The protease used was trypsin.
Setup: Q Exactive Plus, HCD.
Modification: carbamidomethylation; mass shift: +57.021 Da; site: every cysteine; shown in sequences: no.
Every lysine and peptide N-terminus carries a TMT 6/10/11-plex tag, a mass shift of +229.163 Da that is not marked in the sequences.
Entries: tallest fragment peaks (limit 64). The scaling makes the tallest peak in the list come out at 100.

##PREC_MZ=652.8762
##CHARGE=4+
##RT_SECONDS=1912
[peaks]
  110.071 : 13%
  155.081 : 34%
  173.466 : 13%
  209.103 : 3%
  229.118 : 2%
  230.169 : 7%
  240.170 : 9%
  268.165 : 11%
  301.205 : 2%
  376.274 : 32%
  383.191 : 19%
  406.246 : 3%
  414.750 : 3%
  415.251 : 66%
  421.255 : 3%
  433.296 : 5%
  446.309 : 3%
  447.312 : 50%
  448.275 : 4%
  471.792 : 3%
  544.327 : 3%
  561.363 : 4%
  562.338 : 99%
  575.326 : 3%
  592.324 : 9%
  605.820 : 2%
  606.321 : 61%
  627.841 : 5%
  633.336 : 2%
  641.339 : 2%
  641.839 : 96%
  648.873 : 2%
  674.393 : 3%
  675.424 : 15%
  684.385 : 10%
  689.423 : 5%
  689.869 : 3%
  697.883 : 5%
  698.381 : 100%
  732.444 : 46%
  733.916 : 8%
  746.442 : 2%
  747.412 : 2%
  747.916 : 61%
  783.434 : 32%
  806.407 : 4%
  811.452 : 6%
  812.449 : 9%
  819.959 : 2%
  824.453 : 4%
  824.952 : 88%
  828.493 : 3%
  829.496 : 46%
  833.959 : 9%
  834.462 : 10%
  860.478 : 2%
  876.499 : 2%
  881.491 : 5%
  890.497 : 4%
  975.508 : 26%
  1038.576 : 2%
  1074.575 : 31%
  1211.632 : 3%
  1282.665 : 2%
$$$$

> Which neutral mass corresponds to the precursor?
Subtract 1.00728 from the m/z and multiply the result by 4: 2607.476 Da.

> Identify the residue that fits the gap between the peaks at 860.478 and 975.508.
The two peaks differ by 115.030; this matches aspartate (D), residue mass 115.027.

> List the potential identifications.
#1 AFLQGNDVHALVATLPGIDAK (confidence 99%)

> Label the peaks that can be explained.
Imm-H 110.071
int PG 155.081
int HA 209.103
int ID 229.118
intact tag 230.169
int LPG 268.165
b1 301.205
y1 376.274
int PGID 383.191
y6-H2O++ 406.246
y6++ 415.251
int VHAL 421.255
y2 447.312
b2 448.275
y7++ 471.792
y3-H2O 544.327
b3 561.363
y3 562.338
b9++ 606.321
b10++ 641.839
y4 675.424
b4 689.423
b11-NH3++ 689.869
b11++ 698.381
y5 732.444
b5 746.442
b12++ 747.916
b13++ 783.434
b14-H2O++ 824.952
y6 829.496
b14++ 833.959
b14++ isotope 834.462
b6 860.478
b15-H2O++ 881.491
b15++ 890.497
b7 975.508
b8 1074.575
b9 1211.632
b10 1282.665

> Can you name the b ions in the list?
b1, b2, b3, b4, b5, b6, b7, b8, b9, b10, b11, b12, b13, b14 and b15.

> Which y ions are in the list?
y1, y2, y3, y4, y5, y6 and y7.

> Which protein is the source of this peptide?
Fatty acid synthase subunit beta (CTHT_0037750, G0S867, Chaetomium thermophilum), residues 112 to 132.